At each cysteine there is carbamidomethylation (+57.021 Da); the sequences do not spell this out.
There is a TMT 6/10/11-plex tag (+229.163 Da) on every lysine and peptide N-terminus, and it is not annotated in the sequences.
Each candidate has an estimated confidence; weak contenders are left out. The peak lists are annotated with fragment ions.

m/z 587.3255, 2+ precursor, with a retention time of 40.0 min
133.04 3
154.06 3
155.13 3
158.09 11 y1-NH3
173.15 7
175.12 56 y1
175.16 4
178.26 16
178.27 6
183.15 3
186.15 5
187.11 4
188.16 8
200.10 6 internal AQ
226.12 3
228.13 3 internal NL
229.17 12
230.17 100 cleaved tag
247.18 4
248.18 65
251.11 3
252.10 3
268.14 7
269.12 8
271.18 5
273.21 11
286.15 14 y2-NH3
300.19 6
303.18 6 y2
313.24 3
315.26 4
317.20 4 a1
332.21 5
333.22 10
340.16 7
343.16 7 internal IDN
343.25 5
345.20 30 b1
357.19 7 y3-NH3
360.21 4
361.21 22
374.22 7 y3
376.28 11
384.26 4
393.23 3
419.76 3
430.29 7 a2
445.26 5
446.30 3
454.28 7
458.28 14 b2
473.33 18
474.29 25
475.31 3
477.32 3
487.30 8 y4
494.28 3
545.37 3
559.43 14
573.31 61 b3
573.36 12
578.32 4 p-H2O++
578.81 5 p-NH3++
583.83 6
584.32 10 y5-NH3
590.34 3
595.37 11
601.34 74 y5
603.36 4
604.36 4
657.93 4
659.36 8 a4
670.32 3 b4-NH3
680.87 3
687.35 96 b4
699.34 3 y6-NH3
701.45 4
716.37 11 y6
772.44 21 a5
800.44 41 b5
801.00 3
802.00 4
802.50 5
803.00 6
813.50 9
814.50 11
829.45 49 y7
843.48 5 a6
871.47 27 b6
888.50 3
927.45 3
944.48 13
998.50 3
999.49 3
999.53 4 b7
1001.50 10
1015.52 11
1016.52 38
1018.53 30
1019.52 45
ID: DIDNLAQR
Match confidence: high, 99%
Mods: only the fixed ones
Elemental formula: C46[13C]4H85N14[15N]O17
Calculated mass: 1172.6352 Da
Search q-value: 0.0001
Measured neutral mass: 1172.636 Da
Stretches of unproven order: none

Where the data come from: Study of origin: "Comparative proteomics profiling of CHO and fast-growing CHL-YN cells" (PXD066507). The biological material was derived from Cricetulus griseus. Sample conditions: tmt channels: CHO-K1-IgG cells, CHL-YN-IgG cells, lung tissue (triplicates); fraction: 24. Protein digestion was performed with trypsin. Mass spectrometer: Orbitrap Fusion Lumos. Fragmentation method: HCD.